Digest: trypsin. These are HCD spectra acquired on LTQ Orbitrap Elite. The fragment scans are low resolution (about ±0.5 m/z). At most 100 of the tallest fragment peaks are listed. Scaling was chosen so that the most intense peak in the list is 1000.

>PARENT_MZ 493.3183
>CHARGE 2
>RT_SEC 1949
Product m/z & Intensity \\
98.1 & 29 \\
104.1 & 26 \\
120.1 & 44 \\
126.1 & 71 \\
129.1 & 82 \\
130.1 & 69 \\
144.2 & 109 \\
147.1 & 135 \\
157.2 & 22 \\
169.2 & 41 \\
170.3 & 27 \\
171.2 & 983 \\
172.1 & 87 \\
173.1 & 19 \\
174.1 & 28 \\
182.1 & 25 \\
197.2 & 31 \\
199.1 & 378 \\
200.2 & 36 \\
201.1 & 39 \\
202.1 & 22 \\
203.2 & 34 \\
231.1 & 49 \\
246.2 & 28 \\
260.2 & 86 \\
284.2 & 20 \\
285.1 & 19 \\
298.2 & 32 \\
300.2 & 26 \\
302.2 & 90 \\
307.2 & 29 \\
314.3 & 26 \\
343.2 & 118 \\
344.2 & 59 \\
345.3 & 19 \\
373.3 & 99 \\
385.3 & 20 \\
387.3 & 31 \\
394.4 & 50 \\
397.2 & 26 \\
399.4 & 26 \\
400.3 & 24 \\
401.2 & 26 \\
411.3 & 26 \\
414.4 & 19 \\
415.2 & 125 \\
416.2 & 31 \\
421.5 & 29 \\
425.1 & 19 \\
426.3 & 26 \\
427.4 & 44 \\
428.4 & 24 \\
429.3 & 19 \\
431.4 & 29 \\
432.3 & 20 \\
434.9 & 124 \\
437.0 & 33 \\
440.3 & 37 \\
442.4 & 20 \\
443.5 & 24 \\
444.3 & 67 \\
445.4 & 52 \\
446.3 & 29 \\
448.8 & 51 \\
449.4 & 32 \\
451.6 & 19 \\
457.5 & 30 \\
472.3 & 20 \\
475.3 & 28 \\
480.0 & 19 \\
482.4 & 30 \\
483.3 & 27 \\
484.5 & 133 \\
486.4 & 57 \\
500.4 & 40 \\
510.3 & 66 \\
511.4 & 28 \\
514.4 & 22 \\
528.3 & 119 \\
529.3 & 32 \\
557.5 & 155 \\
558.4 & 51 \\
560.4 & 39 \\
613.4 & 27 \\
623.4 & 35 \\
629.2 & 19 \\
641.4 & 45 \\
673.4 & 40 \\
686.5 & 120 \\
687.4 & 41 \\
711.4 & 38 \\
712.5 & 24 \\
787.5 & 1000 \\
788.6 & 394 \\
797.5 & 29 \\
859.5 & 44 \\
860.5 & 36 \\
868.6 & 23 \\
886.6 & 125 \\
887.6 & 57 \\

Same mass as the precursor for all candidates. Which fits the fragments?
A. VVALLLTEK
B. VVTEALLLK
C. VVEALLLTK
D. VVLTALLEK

Option: B; peptide: VVTEALLLK. Matches (b and y ions) = 7 for A, 16 for B, 7 for C and 7 for D.

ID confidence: 99%
Peaks accounted for: {"147.1": "y_1", "260.2": "y_2", "373.3": "y_3", "486.4": "y_4", "557.5": "y_5", "686.5": "y_6", "787.5": "y_7", "886.6": "y_8", "199.1": "b_2", "300.2": "b_3", "429.3": "b_4", "500.4": "b_5", "613.4": "b_6", "129.1": "y_1-18", "868.6": "y_8-18", "434.9": "y_8-18^2+", "411.3": "b_4-18", "482.4": "b_5-18", "171.2": "a_2", "484.5": "precursor-18^2+", "558.4": "y_5 isotope", "687.4": "y_6 isotope", "788.6": "y_7 isotope", "887.6": "y_8 isotope"}